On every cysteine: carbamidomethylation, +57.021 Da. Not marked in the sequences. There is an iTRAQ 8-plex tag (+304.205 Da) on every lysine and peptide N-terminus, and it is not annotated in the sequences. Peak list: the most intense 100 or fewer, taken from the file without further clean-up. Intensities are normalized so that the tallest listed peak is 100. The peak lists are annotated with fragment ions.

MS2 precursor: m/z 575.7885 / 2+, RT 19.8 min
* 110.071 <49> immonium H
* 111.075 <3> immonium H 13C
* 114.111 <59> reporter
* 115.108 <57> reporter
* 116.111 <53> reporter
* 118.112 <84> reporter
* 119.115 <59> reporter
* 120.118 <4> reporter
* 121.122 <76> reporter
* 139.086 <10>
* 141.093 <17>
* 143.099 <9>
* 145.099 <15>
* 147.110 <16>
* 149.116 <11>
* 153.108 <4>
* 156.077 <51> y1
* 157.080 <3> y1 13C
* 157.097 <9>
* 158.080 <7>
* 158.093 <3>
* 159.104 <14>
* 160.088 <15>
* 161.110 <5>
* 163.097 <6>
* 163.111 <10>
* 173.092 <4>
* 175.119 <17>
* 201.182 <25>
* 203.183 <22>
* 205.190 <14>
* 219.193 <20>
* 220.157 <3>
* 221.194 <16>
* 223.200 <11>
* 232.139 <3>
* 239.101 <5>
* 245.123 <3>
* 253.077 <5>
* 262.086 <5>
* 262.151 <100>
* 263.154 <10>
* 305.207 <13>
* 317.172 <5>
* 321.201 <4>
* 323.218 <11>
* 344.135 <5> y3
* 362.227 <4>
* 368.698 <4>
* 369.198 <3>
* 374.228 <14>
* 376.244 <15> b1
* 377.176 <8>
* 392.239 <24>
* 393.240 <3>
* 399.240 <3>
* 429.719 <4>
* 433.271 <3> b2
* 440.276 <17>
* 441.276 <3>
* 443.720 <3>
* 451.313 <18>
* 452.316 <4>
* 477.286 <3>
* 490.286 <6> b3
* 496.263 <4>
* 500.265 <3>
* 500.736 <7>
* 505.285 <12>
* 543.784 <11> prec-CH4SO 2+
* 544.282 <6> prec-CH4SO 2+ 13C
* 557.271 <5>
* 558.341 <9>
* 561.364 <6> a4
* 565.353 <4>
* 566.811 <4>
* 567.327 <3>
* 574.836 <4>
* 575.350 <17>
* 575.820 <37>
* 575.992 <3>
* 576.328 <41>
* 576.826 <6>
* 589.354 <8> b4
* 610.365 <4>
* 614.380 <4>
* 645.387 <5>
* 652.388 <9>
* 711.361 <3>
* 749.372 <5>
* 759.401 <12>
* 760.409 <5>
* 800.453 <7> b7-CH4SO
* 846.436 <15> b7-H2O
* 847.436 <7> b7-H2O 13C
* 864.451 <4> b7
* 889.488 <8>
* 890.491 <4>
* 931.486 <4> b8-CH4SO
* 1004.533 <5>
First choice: AGGVM[Oxidation]AGMH, probability 99%
Mass error: +4.1 ppm
Share of listed intensity explained: 43%
Precursor neutral mass: 1149.562 Da
Cleavage: one end was not made by the enzyme

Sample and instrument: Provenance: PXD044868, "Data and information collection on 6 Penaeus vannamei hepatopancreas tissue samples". The sample material stems from Penaeus vannamei. The sample: material: hepatopancreas; treatment: white spot syndrome virus infection; time: 12 h post infection. Enzyme used for proteolysis: trypsin. Data acquired on Q Exactive HF.